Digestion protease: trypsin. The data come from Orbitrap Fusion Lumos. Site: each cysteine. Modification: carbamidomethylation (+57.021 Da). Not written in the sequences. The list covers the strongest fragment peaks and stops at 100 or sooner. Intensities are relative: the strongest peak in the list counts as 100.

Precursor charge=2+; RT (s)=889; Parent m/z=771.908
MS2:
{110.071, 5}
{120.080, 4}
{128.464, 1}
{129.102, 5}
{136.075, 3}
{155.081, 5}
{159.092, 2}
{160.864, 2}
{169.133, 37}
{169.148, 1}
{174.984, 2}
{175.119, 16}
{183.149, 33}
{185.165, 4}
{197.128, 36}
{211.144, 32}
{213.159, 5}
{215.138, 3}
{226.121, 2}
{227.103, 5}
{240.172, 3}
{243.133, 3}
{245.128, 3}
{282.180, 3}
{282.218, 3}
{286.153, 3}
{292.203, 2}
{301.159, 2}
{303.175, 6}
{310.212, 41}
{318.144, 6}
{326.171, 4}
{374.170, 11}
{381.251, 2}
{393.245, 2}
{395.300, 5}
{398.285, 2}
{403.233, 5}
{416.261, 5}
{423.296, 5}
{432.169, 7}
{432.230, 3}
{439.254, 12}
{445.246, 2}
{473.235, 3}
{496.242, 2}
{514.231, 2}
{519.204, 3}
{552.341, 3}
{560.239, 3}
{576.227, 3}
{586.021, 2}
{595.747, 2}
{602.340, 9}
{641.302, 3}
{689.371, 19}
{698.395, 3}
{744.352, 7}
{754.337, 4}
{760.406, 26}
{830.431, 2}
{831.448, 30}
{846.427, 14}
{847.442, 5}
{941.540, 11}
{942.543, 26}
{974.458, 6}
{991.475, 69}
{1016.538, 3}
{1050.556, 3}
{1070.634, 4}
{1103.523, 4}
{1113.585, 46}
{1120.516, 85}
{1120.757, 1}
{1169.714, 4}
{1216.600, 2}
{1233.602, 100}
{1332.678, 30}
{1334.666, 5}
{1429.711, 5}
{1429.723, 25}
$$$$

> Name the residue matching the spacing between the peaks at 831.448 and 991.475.
The observed gap, 160.027, agrees with the residue mass of cysteine (C) with carbamidomethylation, 160.031.

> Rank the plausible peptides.
IPVLECAASWLQR 0.99

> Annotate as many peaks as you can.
{"159.092": "W immonium", "169.133": "internal PV-CO", "175.119": "y1+", "183.149": "a2+", "185.165": "internal VL-CO", "197.128": "internal PV", "211.144": "b2+", "213.159": "internal VL", "215.138": "internal LE-CO", "243.133": "internal LE", "282.218": "a3+", "286.153": "y2-NH3+", "292.203": "b3-H2O+", "303.175": "y2+", "310.212": "b3+", "395.300": "a4+", "416.261": "y3+", "423.296": "b4+", "439.254": "internal PVLE", "496.242": "y8++", "552.341": "b5+", "602.340": "y4+", "689.371": "y5+", "760.406": "y6+", "831.448": "y7+", "974.458": "y8-NH3+", "991.475": "y8+", "1120.516": "y9+", "1233.602": "y10+", "1332.678": "y11+", "1429.723": "y12+"}